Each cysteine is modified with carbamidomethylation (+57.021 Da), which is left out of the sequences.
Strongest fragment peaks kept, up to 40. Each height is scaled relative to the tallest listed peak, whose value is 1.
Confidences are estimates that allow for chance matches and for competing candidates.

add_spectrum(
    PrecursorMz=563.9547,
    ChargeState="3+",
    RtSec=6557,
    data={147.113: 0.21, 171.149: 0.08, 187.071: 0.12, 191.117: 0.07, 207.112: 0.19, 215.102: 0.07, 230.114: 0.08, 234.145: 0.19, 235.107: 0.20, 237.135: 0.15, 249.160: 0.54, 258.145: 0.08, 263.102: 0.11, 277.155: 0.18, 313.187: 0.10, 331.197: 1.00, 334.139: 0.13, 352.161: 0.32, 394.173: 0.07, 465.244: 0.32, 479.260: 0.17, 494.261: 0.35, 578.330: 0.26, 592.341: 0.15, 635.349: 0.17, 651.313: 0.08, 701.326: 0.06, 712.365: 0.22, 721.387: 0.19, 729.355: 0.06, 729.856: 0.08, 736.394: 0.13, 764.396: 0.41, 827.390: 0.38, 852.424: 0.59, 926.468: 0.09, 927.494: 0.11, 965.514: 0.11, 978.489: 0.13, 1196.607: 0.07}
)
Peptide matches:
1) VHDLIGEVDFAYPSK (99%)
Modifications: none | Calculated monoisotopic mass: 1688.8410 Da | Share of listed intensity explained: 68% | Cleavages seen: 12 of 14 | Protein: 8-oxo-dGTP diphosphatase (mutT, Q6ML06) | Residues: 69-83
Peaks accounted for:
y(1): 147.113
GE internal: 187.071
AY-CO internal: 207.112
VD internal: 215.102
y(2): 234.145
AY internal: 235.107
b(2): 237.135
DF internal: 263.102
y(3)-H2O: 313.187
y(3): 331.197
DFA internal: 334.139
b(3): 352.161
b(4): 465.244
HDLI internal: 479.260
y(4): 494.261
b(5): 578.330
b(6): 635.349
y(6): 712.365
a(7): 736.394
b(7): 764.396
y(7): 827.390
y(8): 926.468
b(9): 978.489

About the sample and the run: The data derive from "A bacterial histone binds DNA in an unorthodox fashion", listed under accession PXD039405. Experimental condition: organism: Bdellovibrio bacteriovorus; material: cells; extract: whole cell extract; method: Q Exactive, HCD, 120 min gradient. Digestion protease: trypsin. Peptide fragmentation: HCD.